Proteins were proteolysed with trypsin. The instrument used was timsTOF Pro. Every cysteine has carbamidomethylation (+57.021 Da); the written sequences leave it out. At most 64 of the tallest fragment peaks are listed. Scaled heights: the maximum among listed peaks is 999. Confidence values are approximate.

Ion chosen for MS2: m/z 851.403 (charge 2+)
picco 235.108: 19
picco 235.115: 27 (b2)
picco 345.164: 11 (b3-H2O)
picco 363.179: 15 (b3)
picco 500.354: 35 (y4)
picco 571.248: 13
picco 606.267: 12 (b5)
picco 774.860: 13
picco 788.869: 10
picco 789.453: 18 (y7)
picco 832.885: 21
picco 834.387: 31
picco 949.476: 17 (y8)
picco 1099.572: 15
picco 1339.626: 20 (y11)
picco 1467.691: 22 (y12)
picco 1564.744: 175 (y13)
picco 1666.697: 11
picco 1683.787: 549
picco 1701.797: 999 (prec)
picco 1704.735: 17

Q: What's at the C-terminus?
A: Residue: arginine (R).

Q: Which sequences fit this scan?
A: HPQQDFCSSDIVIR 0.99

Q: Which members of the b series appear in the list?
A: b2, b3 and b5.

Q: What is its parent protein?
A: NTR domain-containing protein (A0A8C2BUD7, Cyprinus carpio), residues 31 to 44; number of other genes with the same peptide: 4.

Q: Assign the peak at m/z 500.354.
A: m/z 500.354 = y4; the last 4 residues (IVIR), charge 1+.

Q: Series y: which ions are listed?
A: y4, y7, y8, y11, y12 and y13.